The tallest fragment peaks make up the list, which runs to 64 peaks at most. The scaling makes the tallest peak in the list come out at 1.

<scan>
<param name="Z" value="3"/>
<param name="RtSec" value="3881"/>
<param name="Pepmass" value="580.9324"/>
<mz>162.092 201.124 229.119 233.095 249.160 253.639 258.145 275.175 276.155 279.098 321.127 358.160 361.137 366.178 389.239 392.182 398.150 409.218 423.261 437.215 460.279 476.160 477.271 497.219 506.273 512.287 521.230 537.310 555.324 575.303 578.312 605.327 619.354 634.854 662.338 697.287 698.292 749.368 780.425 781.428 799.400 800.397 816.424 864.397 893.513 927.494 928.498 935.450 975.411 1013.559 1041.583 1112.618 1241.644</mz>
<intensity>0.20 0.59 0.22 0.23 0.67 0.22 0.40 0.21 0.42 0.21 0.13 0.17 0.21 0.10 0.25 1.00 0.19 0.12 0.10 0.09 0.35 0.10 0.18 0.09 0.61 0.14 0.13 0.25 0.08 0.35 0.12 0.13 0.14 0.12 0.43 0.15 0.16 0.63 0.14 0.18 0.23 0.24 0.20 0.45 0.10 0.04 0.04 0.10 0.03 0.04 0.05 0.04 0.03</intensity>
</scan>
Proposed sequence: LYDIENEDSSDAIEK
Probability correct: 75%
Other contenders: none
Interpreted peaks: 201.124 int(DI-CO), 229.119 int(DI), 249.160 a2, 258.145 y2-H2O, 276.155 y2, 279.098 int(YD), 358.160 int(DIE), 361.137 int(SSDA), 366.178 y7-H2O^2, 389.239 y3, 392.182 b3, 460.279 y4, 497.219 y9^2, 575.303 y5, 662.338 y6, 749.368 y7, 864.397 y8

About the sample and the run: The sample was sourced from Salmo salar. Atlantic salmon were fed a fishmeal control diet or diets with soybean meal and/or Candida utilis yeast to study distal intestine responses and plasma proteome changes. Plasma from four fish per diet (fishmeal, soybean meal, soybean meal plus 200 g/kg C. utilis, fishmeal plus 200 g/kg C. utilis) was sampled after 30 days of feeding and analysed by label-free proteomics. The sample: material: blood plasma. Protease for the digest: trypsin. Data were collected on Q Exactive.